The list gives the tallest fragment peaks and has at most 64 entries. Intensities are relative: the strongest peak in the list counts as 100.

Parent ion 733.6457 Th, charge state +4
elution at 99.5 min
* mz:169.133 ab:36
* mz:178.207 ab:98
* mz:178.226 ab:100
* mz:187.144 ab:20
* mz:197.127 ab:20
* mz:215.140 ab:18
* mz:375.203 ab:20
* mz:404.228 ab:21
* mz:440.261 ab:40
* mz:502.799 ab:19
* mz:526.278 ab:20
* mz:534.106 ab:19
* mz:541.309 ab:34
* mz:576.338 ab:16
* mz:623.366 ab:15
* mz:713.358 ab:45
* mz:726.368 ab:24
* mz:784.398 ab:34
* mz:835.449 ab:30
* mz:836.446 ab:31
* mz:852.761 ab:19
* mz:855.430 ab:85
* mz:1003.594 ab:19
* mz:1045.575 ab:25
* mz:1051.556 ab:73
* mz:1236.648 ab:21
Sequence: FAK(+114.04)NFLPILFNLYGQPVAAGDTPAPR
ID confidence: high, 90%
Theoretical neutral mass: 2930.5443 Da; Precursor error: +3.2 ppm; Backbone bonds with an ion: 9 of 25; Protein match: RRP12-like protein (RRP12, Q5JTH9); Location: 685-710; Taxon: Homo sapiens; Observed mass: 2930.554 Da
Peaks accounted for: {"169.133": "internal PV-CO", "197.127": "internal PV", "375.203": "internal NFL", "440.261": "y4", "526.278": "y11^2+", "541.309": "y5", "713.358": "y7", "784.398": "y8", "835.449": "b6", "836.446": "b6 iso1", "855.430": "y9", "1045.575": "b8", "1051.556": "y11", "1236.648": "y13"}

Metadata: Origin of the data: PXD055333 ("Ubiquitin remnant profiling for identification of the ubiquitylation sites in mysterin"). This sample is of Homo sapiens origin. The sample: strain: HEK293T; material: cells; genotype: mysterin RING finger mutant (H4014N) overexpression; extract: K-ε-GG ubiquitin remnant peptide enrichment. Enzyme used for proteolysis: trypsin. Fragmentation: HCD; instrument: Orbitrap Fusion Lumos.